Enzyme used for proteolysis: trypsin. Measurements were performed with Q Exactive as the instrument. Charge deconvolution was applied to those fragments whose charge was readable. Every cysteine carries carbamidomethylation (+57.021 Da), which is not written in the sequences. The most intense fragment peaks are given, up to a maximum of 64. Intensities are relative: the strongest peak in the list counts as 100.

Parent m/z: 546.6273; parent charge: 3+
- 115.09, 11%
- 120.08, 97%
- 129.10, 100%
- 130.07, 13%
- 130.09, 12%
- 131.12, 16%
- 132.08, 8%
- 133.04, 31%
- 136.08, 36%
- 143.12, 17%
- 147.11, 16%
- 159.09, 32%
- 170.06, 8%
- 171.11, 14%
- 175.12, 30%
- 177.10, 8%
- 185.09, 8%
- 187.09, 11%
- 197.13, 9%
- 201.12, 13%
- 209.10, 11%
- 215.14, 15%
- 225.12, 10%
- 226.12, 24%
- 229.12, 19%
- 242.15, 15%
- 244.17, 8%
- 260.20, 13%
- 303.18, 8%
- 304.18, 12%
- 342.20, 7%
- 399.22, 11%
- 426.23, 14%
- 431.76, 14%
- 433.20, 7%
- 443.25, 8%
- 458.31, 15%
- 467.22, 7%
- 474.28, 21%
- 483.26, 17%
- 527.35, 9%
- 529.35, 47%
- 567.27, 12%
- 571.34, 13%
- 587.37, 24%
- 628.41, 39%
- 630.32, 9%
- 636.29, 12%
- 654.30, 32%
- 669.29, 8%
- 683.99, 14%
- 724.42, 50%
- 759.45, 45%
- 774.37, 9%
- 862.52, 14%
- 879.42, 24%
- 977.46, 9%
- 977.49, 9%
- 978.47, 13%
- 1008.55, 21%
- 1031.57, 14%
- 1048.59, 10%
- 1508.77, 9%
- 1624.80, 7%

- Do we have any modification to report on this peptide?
  No modification to report.

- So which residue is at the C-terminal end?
  Arginine [R].

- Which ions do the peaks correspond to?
  175.12 y1; 209.10 b2; 242.15 internal-VAA; 304.18 b3-H2O; 458.31 y4; 529.35 y5; 567.27 b5; 628.41 y6; 636.29 b6-H2O; 654.30 b6; 759.45 y7; 879.42 b8

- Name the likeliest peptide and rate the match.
  HAIMNSPQMVAALVR - 99%